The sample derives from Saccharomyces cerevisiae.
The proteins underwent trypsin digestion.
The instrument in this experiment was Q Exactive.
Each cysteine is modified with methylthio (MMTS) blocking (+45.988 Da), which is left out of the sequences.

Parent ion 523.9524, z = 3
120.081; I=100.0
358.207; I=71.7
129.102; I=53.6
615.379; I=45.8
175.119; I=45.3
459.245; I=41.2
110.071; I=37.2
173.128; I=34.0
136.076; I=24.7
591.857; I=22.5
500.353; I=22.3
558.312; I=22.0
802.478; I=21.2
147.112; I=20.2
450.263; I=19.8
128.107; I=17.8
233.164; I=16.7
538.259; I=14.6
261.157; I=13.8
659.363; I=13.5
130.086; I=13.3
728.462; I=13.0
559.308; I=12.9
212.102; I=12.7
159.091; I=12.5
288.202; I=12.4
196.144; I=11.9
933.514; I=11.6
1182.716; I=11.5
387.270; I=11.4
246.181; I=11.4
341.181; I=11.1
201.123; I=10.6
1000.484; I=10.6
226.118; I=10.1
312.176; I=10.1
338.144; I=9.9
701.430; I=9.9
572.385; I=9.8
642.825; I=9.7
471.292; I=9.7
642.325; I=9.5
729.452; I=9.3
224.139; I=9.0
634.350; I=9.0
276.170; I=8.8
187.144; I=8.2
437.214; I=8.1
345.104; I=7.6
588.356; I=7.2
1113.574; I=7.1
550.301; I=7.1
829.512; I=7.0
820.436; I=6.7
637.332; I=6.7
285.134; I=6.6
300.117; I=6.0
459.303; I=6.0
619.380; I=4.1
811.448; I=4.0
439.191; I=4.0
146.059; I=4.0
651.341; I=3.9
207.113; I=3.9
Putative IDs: {"VTAEHVLWYIPNK": "secure"}
Elemental formula: C75H112N18O19; Theoretical neutral mass: 1568.8351 Da; Mass error: +0.2 ppm; Bonds covered: 9 of 12; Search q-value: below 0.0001; Protein's organism: Saccharomyces cerevisiae; Residues the ladder does not order: V1-T2, A3-H5
What each peak is:
147.112	y1
261.157	y2
358.207	y3
471.292	y4
634.350	y5
820.436	y6
933.514	y7
201.123	b2
538.259	b5
637.332	b6
129.102	y1-H2O
130.086	y1-NH3
341.181	y3-NH3
173.128	a2
338.144	int AEH
437.214	int AEHV
439.191	int TAEH
110.071	H immonium
136.076	Y immonium
159.091	W immonium